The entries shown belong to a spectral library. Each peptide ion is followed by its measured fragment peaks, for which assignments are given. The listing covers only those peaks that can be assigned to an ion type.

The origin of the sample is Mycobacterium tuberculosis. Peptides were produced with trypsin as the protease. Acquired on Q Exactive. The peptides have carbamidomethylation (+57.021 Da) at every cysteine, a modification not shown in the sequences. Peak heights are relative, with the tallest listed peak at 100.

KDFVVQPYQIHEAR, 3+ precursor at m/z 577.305
110.071 51 immonium H
175.118 76 y1
375.196 48 y3
512.254 55 y4
589.344 57 b5
625.334 65 y5
753.390 42 y6
1013.530 100 y8
Match confidence: 0.99

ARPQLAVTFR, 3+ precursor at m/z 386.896
101.072 19 immonium Q
112.087 10 immonium R-NH3
120.081 91 immonium F
143.118 24 internal AV-CO
157.134 44 internal LA-CO
158.092 25 y1-NH3
171.113 17 internal AV
173.130 16 internal VT-CO
175.118 100 y1
183.114 9 internal VT-H2O
185.128 21 internal LA
201.123 17 internal VT
211.121 38 b2-NH3
221.128 26 internal TF-CO
226.118 20 internal PQ
228.147 14 b2
249.124 9 internal TF
305.161 19 y2-NH3
322.186 23 y2
406.207 9 y3-NH3
423.239 67 y3
453.258 92 b4
522.306 84 y4
538.342 44 a5
566.337 45 b5
593.340 47 y5
609.379 15 a6
637.375 24 b6
Match confidence: 0.99

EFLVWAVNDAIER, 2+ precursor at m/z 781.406
120.082 90 immonium F
159.091 42 immonium W
175.118 100 y1
277.117 46 b2
390.199 35 b3
717.353 18 y6
816.432 26 y7
887.474 34 y8
1073.540 63 y9
Match confidence: 0.98

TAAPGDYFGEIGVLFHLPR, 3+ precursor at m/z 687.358
102.055 7 immonium E
110.073 9 immonium H
120.082 22 immonium F
136.075 14 immonium Y
145.097 55 a2
155.082 11 b2-H2O
173.093 100 b2
175.120 23 y1
187.072 6 internal GE
211.143 9 internal LP
215.139 10 internal EI-CO
243.135 6 internal EI
244.131 16 b3
272.172 36 y2
385.257 21 y3
522.321 20 y4
669.383 32 y5
782.469 29 y6
881.543 10 y7
938.572 39 y8
971.028 7 y18-H2O++
1051.639 12 y9
1237.713 21 y11
Match confidence: 0.99